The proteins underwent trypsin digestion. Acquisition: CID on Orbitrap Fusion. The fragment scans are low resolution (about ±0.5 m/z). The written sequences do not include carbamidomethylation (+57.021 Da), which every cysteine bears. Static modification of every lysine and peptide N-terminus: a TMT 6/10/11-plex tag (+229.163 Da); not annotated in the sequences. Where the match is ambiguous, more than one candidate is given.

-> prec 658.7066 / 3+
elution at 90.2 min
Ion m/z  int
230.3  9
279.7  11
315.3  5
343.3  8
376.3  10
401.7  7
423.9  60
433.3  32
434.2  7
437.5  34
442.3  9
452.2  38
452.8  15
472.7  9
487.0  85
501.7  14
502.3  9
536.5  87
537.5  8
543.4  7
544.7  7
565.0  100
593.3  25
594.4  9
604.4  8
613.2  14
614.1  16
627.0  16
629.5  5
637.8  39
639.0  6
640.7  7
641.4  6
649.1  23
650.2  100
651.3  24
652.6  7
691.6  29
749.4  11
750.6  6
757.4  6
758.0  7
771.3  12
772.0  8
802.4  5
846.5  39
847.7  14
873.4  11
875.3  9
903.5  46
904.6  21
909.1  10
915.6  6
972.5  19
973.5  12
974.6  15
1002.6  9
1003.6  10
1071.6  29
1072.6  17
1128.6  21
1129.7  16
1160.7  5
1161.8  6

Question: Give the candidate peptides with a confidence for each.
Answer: RGDLMAVVGPVGCGK
Confidence in the match: confident, 99%
Other contenders: none close

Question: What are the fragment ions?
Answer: 565.0: b9 2+ | 650.2: y4 | 536.5: b8 2+ | 487.0: b7 2+ | 423.9: y6 2+ | 903.5: y7 | 846.5: y6 | 452.2: y7 2+ | 437.5: b6 2+ | 433.3: y2 | 1071.6: b8 | 691.6: b12 2+ | 593.3: y3 | 651.3: y4 13C | 1128.6: b9 | 904.6: y7 13C | 972.5: b7 | 1072.6: b8 13C | 1129.7: b9 13C | 501.7: y8 2+ | 847.7: y6 13C | 973.5: b7 13C | 771.3: b13 2+ | 279.7: b3 2+ | 749.4: y5 | 873.4: b6 | 376.3: y1 | 1002.6: y8 | 594.4: y3 13C | 604.4: b10-H2O 2+ | 401.7: b5 2+ | 434.2: y2 13C | 757.4: y13-H2O 2+ | 802.4: b5